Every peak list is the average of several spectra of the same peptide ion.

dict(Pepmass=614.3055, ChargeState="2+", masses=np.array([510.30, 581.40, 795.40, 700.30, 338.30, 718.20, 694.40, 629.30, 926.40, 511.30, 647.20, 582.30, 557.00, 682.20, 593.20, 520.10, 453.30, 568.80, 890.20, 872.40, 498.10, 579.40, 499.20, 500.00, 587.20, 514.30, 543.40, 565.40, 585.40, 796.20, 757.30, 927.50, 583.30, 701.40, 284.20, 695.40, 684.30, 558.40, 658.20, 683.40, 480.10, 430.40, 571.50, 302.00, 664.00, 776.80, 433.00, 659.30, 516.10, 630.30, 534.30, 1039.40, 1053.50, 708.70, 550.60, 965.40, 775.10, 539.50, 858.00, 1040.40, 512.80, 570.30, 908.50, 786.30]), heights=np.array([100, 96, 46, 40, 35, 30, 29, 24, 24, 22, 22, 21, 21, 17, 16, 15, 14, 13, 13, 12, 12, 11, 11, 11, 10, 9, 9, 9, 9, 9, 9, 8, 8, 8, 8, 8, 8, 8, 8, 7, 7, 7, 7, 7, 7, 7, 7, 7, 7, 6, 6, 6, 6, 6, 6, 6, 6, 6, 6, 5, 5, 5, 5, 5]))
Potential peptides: {"STLMTIAGDYR": "99%"}
Mods: none | Molecular formula: C52H86N14O18S | Monoisotopic mass: 1226.5965 Da | Backbone bonds with an ion: 9 of 10 | Protein: Uncharacterized oxidoreductase C26H5.09c (SPAC26H5.09c, O13991) | Protein's organism: Schizosaccharomyces pombe | Residues the ladder does not order: S1-T2
What each peak is: 284.20 b3-H2O, 302.00 b3, 338.30 y2, 453.30 y3, 510.30 y4, 511.30 y4 isotope, 534.30 b5, 581.40 y5, 582.30 y5 isotope, 629.30 b6-H2O, 630.30 b6-H2O isotope, 647.20 b6, 694.40 y6, 695.40 y6 isotope, 700.30 b7-H2O, 701.40 b7-H2O isotope, 757.30 b8-H2O, 795.40 y7, 872.40 b9-H2O, 908.50 y8-H2O, 926.40 y8, 927.50 y8 isotope, 1039.40 y9, 1053.50 b10

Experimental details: The origin of the sample is Schizosaccharomyces pombe. Note that fragmentation was by CID. Fragment m/z values are accurate only to about 0.5.